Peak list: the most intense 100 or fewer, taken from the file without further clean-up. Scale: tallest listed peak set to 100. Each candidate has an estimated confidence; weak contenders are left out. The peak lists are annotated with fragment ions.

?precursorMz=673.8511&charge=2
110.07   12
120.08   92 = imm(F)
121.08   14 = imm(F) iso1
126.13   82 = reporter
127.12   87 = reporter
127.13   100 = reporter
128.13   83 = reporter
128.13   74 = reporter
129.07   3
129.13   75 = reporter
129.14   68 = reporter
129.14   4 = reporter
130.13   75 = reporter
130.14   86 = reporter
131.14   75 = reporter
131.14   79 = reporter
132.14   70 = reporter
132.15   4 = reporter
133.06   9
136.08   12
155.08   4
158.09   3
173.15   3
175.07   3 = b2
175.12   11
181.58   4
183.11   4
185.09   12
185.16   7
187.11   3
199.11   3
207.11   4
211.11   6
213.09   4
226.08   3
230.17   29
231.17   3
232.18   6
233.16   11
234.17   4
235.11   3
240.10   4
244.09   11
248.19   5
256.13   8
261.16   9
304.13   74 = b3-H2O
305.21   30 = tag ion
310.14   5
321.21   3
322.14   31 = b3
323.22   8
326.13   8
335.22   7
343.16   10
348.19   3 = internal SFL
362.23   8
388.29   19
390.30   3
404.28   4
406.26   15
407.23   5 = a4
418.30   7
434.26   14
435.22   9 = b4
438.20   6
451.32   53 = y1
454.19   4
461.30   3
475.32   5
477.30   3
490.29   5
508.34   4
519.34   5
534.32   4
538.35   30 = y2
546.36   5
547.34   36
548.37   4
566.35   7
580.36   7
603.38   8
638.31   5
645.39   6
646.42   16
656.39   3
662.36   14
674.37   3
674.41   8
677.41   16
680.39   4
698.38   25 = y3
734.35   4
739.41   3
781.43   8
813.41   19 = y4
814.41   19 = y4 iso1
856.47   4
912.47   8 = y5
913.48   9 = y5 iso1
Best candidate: SSFLVDC[Carbamidomethyl]SK[TMTpro] - confident
Monoisotopic mass: 1345.6872 Da
Mass error: +0.3 ppm
Bond coverage: 7 of 8
From protein: Filamin-B (Flnb, Q80X90)
Neutral mass: 1345.688 Da

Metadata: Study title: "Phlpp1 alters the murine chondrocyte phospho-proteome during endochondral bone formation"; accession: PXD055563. The sample comes from Mus musculus. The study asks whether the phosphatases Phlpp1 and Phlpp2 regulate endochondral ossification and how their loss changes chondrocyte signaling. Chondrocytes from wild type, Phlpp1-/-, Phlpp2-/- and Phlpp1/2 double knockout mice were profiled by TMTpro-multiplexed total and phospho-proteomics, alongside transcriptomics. Sample conditions: material: chondrocytes; extract: total protein (unenriched); fraction: 11. The sample was digested using trypsin. Instrument for these spectra: Orbitrap Fusion Lumos.